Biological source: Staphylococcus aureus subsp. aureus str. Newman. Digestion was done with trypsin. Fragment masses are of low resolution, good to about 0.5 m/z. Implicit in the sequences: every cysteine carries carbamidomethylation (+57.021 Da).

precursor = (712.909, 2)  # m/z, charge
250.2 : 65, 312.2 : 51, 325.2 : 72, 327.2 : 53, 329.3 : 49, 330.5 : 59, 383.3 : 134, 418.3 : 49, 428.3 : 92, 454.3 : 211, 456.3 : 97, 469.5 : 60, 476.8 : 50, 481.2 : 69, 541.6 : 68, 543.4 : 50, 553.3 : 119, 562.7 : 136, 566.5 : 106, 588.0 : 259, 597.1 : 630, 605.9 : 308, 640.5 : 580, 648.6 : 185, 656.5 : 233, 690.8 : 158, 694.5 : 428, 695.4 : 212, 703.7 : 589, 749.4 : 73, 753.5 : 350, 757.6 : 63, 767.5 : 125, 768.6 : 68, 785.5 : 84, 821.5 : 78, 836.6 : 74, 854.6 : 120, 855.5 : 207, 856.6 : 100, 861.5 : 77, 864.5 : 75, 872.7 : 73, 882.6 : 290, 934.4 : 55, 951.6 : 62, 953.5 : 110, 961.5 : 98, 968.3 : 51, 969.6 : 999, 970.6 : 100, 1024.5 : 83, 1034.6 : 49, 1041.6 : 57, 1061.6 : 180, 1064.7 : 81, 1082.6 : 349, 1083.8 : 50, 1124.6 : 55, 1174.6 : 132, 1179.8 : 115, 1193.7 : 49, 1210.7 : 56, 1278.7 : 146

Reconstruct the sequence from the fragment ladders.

Precursor m/z = 712.909, charge = 2+, neutral mass = 1423.803 Da.

We read the y series from the C-terminus, starting from water plus a proton (19.018):
y(n) 383.3: +364.3 = residues left unassigned
y(n) 454.3: +71.0 = A
y(n) 553.3: +99.0 = V
y(n) 640.5: +87.2 = S
y(n) 753.5: +113.0 = L/I
y(n) 882.6: +129.1 = E
y(n) 969.6: +87.0 = S
y(n) 1082.6: +113.0 = L/I
y(n) 1210.7: +128.1 = K/Q
From: last y ion; to: whole peptide (MH+); difference: 214.1 = a gap that may be D + V, or L/I + T (this step gives no order)

b ladder as read from the N-terminus, with a proton (1.007) as the base:
b(n) 456.3: +455.3 = residues left unassigned
b(n) 543.4: +87.1 = S
b(n) 785.5: +242.1 = a gap that may be E + L/I, or K/Q + N (this step gives no order)
b(n) 872.7: +87.2 = S
b(n) 1179.8: +307.1 = a gap that may be C(+57.02) + F, or C(+57.02) + M(+15.99) (this step gives no order)
b(n) 1278.7: +98.9 = V
Last b -> MH+ - H2O (whole peptide): 128.1 = K/Q

b 1179.8 plus y 383.3 differs from the neutral mass plus two protons by 137.3 = H

Result: {214.1}(K/Q)LSELSVAHV(K/Q), incomplete where a mass is shown. Leu and Ile weigh the same, so both are written L.

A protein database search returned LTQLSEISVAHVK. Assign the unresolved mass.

The gap of 214.1 is LT, calculated 214.132.
Calculated mass 1423.803 Da; observed 1423.803 Da.

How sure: 99%
Fragment ions:
325.2: b3-H2O
383.3: y3
428.3: a4
454.3: y4
456.3: b4
543.4: b5
553.3: y5
597.1: y11-H2O++
605.9: y11++
640.5: y6
656.5: y12++
703.7: precursor-H2O++
753.5: y7
757.6: a7
767.5: b7-H2O
785.5: b7
854.6: b8-H2O
855.5: b8-NH3
856.6: b8-NH3 13C
864.5: y8-H2O
872.7: b8
882.6: y8
951.6: y9-H2O
953.5: b9-H2O
969.6: y9
970.6: y9 13C
1064.7: y10-H2O
1082.6: y10
1083.8: y10 13C
1179.8: b11
1193.7: y11-NH3
1210.7: y11
1278.7: b12